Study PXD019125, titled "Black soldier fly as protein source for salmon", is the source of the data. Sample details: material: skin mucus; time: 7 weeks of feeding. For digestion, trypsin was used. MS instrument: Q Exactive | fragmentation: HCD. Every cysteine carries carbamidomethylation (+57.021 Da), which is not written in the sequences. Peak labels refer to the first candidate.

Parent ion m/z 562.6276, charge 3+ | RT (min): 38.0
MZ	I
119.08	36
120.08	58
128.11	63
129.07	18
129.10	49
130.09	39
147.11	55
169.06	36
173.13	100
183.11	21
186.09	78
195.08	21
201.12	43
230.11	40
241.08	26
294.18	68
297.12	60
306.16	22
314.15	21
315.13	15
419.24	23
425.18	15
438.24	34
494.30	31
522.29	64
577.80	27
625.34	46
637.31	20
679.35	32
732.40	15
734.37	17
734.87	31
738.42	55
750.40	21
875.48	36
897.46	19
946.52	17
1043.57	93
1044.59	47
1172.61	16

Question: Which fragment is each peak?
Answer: 147.11 is y1 +K; 294.18 is y2 +F; 494.30 is y4 +SL; 625.34 is y5 +M; 738.42 is y6 +L; 875.48 is y7 +H; 438.24 is y7²⁺; 946.52 is y8 +A; 1043.57 is y9 +P; 1172.61 is y10 +E; 679.35 is y12²⁺ +GQ; 201.12 is b2 +VT; 129.10 is y1-H2O; 130.09 is y1-NH3; 577.80 is y10-H2O²⁺; 734.37 is y13-H2O²⁺; 734.87 is y13-NH3²⁺; 183.11 is b2-H2O; 173.13 is a2; 186.09 is int. QG; 230.11 is int. TQ; 306.16 is int. PAH; 314.15 is int. QGQ; 419.24 is int. PAHL; 637.31 is int. PAHLMS; 120.08 is immonium F

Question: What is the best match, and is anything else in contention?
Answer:
#1 VTQGQEPAHLMSLFK	very strong, 99%

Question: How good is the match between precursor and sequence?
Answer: +0.2 ppm, based on a calculated m/z of 562.6275.

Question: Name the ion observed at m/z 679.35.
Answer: m/z 679.35 is identified as y12²⁺, representing the last 12 residues (GQEPAHLMSLFK), charge 2+.

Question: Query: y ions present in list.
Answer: y1, y2, y4, y5, y6, y7, y8, y9, y10 and y12.